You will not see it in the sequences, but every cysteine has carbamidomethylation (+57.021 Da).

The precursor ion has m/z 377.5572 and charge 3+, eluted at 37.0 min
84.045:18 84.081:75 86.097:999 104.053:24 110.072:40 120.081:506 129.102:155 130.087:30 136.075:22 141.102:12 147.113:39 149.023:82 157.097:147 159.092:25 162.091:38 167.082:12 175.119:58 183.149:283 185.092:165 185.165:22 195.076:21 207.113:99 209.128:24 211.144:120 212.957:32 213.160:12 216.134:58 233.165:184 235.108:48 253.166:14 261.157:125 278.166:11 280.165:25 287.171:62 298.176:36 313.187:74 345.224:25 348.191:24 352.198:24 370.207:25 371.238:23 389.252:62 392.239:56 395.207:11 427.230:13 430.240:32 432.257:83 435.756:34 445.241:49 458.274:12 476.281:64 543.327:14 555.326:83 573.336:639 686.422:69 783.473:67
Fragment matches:
y1 +K	147.11
y4 +KGG	389.25
y5 +S	476.28
y6 +P	573.34
y6 2+	287.17
y7 +L	686.42
y8 +P	783.47
y8 2+	392.24
b2 +IF	261.16
b3 +S	348.19
b4 +P	445.24
b8 2+	435.76
y1-H2O	129.10
y1-NH3	130.09
y4-H2O	371.24
y5-H2O	458.27
y6-H2O	555.33
y6-H2O 2+	278.17
b4-H2O	427.23
a2	233.17
internal SP-CO	157.10
internal SP-H2O	167.08
internal PL-CO	183.15
internal SP	185.09
internal FS-CO	207.11
internal PL	211.14
internal SK	216.13
internal FS	235.11
internal SPL-H2O	280.17
internal SPL	298.18
internal PSK	313.19
internal PSKG	370.21
immonium K-NH3	84.08
immonium L/I	86.10
immonium F	120.08
Best match: IFSPLPSKGGK (0.99)
PTMs: none | Molecular formula: C53H87N13O14 | Mass error: +0.2 ppm | Backbone bonds with an ion: 8 of 10 | Taxon: Dreissena polymorpha | Observed mass: 1129.650 Da

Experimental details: The sample material stems from Dreissena polymorpha. Protein cleavage by trypsin. What were the spectra measured on? Q Exactive HF.